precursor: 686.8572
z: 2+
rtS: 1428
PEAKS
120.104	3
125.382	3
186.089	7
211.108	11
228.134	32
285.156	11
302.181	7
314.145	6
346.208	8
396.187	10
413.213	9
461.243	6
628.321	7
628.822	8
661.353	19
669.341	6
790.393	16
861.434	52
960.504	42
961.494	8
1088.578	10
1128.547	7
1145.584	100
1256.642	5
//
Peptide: VQGQVAESLDAGAK
Assignment confidence: 99%
Alternative assignments: none found
PTMs: none
Chemical formula: C57H97N17O22
Explained intensity: 88%
Cleavages seen: 7 of 13
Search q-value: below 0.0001
Source protein: Ribonuclease G (rng, A0A0D8FY37)
Position in protein: 69-82
Neutral mass: 1371.700 Da
Order taken from the database: V1-Q2, S8-D10, A11-K14
Marked peaks: 186.089 [internal-QG], 211.108 [b2-17], 228.134 [b2], 285.156 [b3], 314.145 [internal-QGQ], 346.208 [y4], 396.187 [b4-17], 413.213 [b4], 628.321 [y13-18^2], 628.822 [y13-18^2 iso1], 661.353 [y7], 790.393 [y8], 861.434 [y9], 960.504 [y10], 1128.547 [y12-17], 1145.584 [y12]

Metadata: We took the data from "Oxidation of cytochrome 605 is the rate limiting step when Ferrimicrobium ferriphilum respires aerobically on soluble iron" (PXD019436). The sample under study is from Ferrimicrobium acidiphilum DSM 19497. The sample: strain: DSM 19497; material: cells. Proteins were digested with trypsin. Acquisition details: instrument Orbitrap Fusion, fragmentation HCD.